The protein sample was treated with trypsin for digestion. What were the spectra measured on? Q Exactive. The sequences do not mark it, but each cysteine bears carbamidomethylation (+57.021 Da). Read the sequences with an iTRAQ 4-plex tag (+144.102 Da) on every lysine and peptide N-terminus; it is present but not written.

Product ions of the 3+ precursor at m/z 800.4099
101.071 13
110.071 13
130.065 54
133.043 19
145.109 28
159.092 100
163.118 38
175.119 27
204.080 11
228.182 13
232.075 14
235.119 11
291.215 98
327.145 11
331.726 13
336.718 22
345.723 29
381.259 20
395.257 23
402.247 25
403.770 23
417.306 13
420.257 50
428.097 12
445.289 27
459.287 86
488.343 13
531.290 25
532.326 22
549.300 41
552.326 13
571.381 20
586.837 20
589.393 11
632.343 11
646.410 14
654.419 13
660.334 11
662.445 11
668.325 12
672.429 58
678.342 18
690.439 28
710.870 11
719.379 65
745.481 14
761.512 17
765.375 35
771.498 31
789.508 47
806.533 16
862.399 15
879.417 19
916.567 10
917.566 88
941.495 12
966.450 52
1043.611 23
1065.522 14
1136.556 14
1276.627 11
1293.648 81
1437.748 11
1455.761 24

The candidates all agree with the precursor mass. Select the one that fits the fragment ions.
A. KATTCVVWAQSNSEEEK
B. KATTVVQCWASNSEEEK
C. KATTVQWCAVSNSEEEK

KATTVQWCAVSNSEEEK (C).

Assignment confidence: 99%
Identified fragments: 159.092 -> W immonium; 291.215 -> y1; 917.566 -> b6; 459.287 -> b6++; 672.429 -> b4-H2O; 966.450 -> y7; 420.257 -> y2; 789.508 -> b5; 549.300 -> y3; 765.375 -> y5; 771.498 -> b5-H2O; 345.723 -> b4++; 145.109 -> cleaved tag; 690.439 -> b4; 531.290 -> y3-H2O; 402.247 -> y2-H2O; 395.257 -> b5++; 336.718 -> b4-H2O++; 571.381 -> b3-H2O; 133.043 -> C(cam) immonium; 879.417 -> y6; 678.342 -> y4; 761.512 -> a5; 862.399 -> y6-NH3; 1136.556 -> y9; 1065.522 -> y8; 232.075 -> internal CA; 552.326 -> b7++; 101.071 -> Q immonium; 488.343 -> b2; 417.306 -> b1; 662.445 -> a4; 632.343 -> b8++; 204.080 -> internal CA-CO; 660.334 -> y4-H2O; 589.393 -> b3